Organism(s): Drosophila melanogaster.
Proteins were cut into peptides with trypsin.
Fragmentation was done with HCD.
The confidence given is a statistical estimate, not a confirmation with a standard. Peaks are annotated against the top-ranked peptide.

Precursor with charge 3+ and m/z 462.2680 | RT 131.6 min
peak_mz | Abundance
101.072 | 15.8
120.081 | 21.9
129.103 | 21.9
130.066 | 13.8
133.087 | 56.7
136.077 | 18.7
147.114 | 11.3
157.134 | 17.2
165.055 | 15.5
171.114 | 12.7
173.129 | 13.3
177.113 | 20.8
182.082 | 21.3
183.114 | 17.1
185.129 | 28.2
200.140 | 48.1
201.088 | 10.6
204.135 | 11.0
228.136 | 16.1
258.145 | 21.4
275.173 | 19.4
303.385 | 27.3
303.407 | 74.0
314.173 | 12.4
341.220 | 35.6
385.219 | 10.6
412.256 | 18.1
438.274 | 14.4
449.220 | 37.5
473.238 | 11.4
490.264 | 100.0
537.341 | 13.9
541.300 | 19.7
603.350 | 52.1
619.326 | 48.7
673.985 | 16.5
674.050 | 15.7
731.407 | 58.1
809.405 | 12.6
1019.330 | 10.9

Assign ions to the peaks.
147.114: y1
275.173: y2
490.264: y4
603.350: y5
731.407: y7
228.136: b2
341.220: b3
412.256: b4
541.300: b5
129.103: y1-H2O
258.145: y2-NH3
385.219: y3-H2O
473.238: y4-NH3
200.140: a2
157.134: int(LA-CO)
171.114: int(IG)
185.129: int(LA)
201.088: int(AE)
314.173: int(LAE)
101.072: Imm-Q

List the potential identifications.
NLLAEIGALSQQK
Chance of being right: 99%
Next best: n/a

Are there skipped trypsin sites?
There are none.

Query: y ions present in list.
y1, y2, y4, y5 and y7.

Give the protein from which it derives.
Serpin, putative (Spn43Ab, Q9U5W8), residues 271 to 283.

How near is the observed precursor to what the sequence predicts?
theoretical_mz=462.2647; error=+7.2 ppm.